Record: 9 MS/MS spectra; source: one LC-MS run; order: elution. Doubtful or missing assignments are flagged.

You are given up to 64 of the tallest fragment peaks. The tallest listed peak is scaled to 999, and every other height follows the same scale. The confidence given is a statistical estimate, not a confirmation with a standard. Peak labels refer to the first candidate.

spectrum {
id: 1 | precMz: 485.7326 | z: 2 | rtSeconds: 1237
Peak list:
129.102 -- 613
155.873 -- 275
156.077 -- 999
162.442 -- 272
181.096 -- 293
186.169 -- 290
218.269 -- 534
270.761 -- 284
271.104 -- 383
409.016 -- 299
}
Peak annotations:
156.077: y1 +H
271.104: y2 +D
Call: KGDATNLDH
Match probability: 0.80

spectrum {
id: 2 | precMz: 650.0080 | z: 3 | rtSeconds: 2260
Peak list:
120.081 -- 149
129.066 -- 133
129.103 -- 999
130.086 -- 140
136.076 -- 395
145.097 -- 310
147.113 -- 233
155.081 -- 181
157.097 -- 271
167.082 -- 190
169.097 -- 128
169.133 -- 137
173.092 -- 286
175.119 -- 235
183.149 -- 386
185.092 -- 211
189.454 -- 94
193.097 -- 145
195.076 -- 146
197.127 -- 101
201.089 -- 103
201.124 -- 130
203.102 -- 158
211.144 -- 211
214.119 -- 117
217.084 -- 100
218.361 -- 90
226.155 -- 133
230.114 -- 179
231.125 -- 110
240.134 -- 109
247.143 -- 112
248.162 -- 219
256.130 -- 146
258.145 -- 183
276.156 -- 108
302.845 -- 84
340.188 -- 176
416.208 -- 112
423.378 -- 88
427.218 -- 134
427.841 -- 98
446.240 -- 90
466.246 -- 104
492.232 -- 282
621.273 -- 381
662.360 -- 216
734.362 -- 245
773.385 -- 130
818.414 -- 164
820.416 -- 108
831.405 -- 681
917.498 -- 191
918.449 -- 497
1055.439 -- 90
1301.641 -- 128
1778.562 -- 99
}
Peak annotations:
147.113: y1 +K
276.156: y2 +E
203.102: y3²⁺ +E
492.232: y4 +S
621.273: y5 +E
734.362: y6 +I
831.405: y7 +P
416.208: y7²⁺
918.449: y8 +S
197.127: b2 +VP
662.360: b6
917.498: b9 +PSA
129.103: y1-H2O
130.086: y1-NH3
258.145: y2-H2O
169.133: a2
256.130: int. APS
340.188: int. PIE
427.218: int. SPIE
Call: VPKHEAPSAISPIESEEK
Match probability: 0.99
Theoretical neutral mass: 1946.9949 Da
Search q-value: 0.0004

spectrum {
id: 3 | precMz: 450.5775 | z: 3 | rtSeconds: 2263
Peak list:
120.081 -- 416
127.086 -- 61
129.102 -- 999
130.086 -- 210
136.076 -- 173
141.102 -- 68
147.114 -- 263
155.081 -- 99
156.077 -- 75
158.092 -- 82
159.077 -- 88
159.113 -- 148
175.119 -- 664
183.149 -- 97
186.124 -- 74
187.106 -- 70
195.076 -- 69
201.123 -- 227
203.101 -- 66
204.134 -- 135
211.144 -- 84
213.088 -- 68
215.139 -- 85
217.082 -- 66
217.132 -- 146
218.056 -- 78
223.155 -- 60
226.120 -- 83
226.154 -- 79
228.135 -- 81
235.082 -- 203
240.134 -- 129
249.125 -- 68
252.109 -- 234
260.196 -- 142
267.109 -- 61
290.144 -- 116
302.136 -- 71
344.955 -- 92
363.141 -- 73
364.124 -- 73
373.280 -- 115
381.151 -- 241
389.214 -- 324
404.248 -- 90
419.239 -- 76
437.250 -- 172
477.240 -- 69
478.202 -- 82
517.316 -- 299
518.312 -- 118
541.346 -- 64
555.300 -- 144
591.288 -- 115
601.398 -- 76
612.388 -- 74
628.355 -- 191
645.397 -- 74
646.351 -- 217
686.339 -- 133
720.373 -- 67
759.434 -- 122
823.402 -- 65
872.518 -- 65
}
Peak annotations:
175.119: y1 +R
290.144: y2 +D
389.214: y3 +V
646.351: y5 +EK
759.434: y6 +L
872.518: y7 +L
252.109: b2 +NH
381.151: b3 +E
478.202: b4 +P
591.288: b5 +L
158.092: y1-NH3
235.082: b2-NH3
363.141: b3-H2O
364.124: b3-NH3
Call: NHEPLLEKVDR
Match probability: 0.99
Theoretical neutral mass: 1348.7099 Da
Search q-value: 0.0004

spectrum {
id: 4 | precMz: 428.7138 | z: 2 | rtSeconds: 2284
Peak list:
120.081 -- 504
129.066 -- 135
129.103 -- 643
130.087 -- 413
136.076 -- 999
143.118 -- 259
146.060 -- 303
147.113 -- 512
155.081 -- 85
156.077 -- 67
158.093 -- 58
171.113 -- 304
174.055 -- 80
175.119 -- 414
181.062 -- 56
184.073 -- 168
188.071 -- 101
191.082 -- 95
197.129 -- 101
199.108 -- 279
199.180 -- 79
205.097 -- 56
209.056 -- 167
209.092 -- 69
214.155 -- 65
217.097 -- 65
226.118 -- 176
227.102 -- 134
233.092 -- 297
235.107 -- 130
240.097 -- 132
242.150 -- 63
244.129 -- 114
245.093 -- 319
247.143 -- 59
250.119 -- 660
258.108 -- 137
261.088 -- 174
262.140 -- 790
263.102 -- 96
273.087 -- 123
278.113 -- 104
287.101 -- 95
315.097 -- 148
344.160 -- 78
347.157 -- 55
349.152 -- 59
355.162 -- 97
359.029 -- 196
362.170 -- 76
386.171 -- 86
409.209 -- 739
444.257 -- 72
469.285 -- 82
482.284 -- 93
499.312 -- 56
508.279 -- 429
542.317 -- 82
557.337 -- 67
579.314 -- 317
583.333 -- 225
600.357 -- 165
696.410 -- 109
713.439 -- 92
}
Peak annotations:
147.113: y1 +K
262.140: y2 +D
409.209: y3 +F
508.279: y4 +V
579.314: y5 +A
278.113: b2 +NY
349.152: b3 +A
129.103: y1-H2O
130.087: y1-NH3
244.129: y2-H2O
261.088: b2-NH3
250.119: a2
143.118: int. AV-CO
171.113: int. AV
235.107: int. YA
247.143: int. VF
263.102: int. FD
362.170: int. VFD
120.081: imm(F)
136.076: imm(Y)
Call: NYAVFDK
Match probability: 0.98
Theoretical neutral mass: 855.4127 Da
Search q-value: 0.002

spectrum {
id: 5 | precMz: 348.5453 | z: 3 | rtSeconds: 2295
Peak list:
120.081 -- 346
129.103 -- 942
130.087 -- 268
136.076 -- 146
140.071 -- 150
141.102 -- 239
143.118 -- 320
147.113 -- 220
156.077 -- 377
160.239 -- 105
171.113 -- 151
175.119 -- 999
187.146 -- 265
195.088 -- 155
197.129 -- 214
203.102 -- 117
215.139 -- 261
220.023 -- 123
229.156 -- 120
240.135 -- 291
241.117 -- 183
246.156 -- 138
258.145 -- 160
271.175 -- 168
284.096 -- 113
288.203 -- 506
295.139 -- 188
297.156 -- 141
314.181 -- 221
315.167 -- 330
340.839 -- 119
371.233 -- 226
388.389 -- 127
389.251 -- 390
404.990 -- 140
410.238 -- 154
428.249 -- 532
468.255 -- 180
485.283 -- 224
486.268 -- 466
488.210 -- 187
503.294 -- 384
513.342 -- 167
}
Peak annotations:
175.119: y1 +R
288.203: y2 +I
389.251: y3 +T
503.294: y4 +N
258.145: b2 +KE
371.233: b3 +L
428.249: b4 +G
485.283: y4-H2O
486.268: y4-NH3
240.135: b2-H2O
241.117: b2-NH3
410.238: b4-H2O
143.118: int. LG-CO
171.113: int. LG
187.146: int. TI-CO
197.129: int. TI-H2O
215.139: int. TI
Call: KELGLNTIR
Match probability: 0.99
Theoretical neutral mass: 1042.6135 Da
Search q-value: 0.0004

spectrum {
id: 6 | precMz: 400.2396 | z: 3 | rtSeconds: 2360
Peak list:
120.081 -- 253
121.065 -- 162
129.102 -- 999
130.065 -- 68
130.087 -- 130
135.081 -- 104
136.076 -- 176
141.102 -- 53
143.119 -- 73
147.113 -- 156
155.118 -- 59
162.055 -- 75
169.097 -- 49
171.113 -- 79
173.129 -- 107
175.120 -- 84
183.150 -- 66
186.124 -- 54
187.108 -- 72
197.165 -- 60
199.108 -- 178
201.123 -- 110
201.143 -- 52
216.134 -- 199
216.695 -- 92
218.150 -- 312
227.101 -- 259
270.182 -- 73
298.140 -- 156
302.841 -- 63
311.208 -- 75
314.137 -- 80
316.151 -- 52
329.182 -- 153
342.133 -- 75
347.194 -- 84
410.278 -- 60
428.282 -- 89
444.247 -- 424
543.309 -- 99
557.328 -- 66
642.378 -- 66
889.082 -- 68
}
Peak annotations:
147.113: y1 +K
218.150: y2 +A
347.194: y3 +E
444.247: y4 +P
557.328: y5 +I
187.108: b2 +VS
428.282: b4 +KI
642.378: b6 +VD
129.102: y1-H2O
130.087: y1-NH3
201.123: y2-NH3
329.182: y3-H2O
169.097: b2-H2O
410.278: b4-H2O
298.140: int. PEA
Call: VSKIVDIPEAK
Match probability: 0.99
Theoretical neutral mass: 1197.6969 Da
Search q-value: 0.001

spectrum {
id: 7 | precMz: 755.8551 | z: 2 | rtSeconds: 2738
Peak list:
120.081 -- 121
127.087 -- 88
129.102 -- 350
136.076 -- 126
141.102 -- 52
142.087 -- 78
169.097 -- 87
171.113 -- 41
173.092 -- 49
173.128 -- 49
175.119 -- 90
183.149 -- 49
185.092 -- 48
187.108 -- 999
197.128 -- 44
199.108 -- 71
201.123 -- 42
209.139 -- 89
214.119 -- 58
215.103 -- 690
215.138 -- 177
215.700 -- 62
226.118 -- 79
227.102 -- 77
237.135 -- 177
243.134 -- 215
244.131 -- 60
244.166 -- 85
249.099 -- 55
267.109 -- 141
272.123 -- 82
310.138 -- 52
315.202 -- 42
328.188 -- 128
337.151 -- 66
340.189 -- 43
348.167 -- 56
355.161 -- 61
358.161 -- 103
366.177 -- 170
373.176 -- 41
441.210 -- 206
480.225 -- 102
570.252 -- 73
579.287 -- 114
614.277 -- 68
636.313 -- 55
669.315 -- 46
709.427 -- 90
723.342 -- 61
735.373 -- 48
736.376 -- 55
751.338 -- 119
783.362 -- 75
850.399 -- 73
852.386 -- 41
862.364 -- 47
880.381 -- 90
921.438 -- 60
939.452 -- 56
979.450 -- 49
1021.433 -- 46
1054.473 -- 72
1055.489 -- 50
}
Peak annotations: nothing assigned
Call: unknown

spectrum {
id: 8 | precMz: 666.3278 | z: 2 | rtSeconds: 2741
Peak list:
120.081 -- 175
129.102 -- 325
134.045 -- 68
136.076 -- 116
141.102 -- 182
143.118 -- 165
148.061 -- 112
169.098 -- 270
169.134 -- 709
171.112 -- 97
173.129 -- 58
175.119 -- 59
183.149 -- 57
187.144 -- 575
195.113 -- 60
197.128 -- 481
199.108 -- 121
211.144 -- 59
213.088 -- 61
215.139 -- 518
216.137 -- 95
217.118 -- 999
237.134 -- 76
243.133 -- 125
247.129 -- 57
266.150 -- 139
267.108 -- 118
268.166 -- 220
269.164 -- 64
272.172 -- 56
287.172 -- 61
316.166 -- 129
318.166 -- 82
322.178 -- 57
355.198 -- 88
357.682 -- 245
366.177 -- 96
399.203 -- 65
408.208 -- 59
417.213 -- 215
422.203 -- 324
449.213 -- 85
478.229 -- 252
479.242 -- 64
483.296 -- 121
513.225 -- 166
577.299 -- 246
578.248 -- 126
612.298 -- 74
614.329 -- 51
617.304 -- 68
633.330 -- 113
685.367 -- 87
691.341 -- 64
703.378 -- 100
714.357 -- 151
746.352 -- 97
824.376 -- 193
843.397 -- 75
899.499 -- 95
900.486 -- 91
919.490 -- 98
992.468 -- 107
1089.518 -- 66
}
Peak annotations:
134.045: y1 +D
247.129: y2 +L
513.225: y4 +HE
612.298: y5 +V
824.376: y7 +PD
992.468: y9 +PA
1089.518: y10 +P
243.133: b2 +EL
322.178: b3-H2O
215.139: a2
Call: ELPPAPDVHELD
Match probability: 0.90
Theoretical neutral mass: 1330.6405 Da
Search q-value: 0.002

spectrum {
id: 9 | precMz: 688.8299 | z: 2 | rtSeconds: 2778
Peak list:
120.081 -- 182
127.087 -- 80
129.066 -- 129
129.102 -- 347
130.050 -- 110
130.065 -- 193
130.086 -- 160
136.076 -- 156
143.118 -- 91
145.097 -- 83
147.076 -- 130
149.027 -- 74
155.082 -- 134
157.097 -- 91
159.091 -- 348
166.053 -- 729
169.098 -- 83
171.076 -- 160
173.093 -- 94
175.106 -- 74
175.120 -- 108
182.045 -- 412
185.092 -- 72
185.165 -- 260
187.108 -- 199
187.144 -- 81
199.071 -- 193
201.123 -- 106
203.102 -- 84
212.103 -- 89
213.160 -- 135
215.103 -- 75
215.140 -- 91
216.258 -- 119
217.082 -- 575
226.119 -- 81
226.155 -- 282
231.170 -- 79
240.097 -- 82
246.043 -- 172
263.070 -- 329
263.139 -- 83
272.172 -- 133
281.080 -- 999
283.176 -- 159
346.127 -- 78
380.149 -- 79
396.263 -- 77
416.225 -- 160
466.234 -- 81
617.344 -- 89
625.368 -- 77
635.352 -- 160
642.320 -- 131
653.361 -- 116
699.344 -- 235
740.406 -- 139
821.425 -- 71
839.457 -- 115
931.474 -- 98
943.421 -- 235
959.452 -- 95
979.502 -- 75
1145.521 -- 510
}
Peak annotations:
166.053: y1 +M[Oxidation]
281.080: y2 +D
380.149: y3 +V
653.361: b6
217.082: y2-CH4SO
263.070: y2-H2O
240.097: b2-H2O
635.352: b6-H2O
821.425: b7-H2O
979.502: b9-H2O
625.368: a6
283.176: int. GPK
396.263: int. GPKI
159.091: imm(W)
Call: EQGPKIWSAVDM[Oxidation]
Match probability: 0.85
Theoretical neutral mass: 1375.6442 Da
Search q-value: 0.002

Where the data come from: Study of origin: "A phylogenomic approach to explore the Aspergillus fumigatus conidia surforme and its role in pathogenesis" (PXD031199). The sample: material: conidial surface peptides (trypsin shaving); medium: potato dextrose agar. Proteolysis: trypsin. Acquired on Q Exactive HF.